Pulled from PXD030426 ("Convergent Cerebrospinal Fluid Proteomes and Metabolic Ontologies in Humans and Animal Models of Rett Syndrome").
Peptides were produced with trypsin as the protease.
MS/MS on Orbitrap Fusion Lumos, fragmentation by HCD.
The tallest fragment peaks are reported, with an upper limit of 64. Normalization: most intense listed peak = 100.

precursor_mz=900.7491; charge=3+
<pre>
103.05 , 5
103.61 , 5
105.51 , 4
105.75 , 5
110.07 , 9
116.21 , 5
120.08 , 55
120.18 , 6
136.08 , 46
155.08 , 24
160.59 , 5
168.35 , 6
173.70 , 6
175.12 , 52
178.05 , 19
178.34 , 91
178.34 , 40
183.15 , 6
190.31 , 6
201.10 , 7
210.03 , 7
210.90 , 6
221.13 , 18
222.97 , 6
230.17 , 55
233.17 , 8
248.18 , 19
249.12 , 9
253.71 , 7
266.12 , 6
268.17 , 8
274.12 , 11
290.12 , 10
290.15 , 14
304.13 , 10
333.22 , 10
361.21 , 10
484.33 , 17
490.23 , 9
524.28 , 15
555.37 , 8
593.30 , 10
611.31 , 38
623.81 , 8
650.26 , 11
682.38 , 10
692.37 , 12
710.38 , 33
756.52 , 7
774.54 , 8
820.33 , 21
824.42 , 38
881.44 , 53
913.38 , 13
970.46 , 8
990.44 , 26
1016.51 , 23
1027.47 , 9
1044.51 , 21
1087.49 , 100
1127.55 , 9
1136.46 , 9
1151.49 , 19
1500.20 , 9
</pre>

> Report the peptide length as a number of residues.
22 residues.

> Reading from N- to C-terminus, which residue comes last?
Arginine [R].

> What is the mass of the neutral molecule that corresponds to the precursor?
A neutral mass of 2699.225 Da follows from (m/z − 1.00728) × 3.

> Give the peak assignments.
y(1) (175.12), y(2) (290.15), y(4) (490.23), y(5) (650.26), y(10) (1151.49), b(1) (361.21), b(2) (524.28), b(3) (611.31), b(4) (710.38), b(5) (824.42), b(6) (881.44), b(7) (1044.51), y(7)-CH4SO (820.33), y(9)-CH4SO (990.44), y(10)-CH4SO (1087.49), b(3)-H2O (593.30), b(4)-H2O (692.37), b(8)-H2O (1127.55), a(1) (333.22), a(4) (682.38), a(7) (1016.51), int. PG (155.08), int. TF-CO (221.13), int. TF (249.12), int. LPG (268.17), immonium F (120.08), immonium Y (136.08), tag ion (230.17)

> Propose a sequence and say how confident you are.
[+229.1629]-MYSVNGYTFGSLPGLSM[+15.9949]C[+57.0215]AEDR
Posterior probability: 95%

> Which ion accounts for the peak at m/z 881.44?
The peak at m/z 881.44 is the ion b(6), which here means the first 6 residues (MYSVNG), charge 1+.

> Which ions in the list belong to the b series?
b1, b2, b3, b4, b5, b6 and b7.

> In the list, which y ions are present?
y1, y2, y4, y5 and y10.

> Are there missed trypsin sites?
None were missed.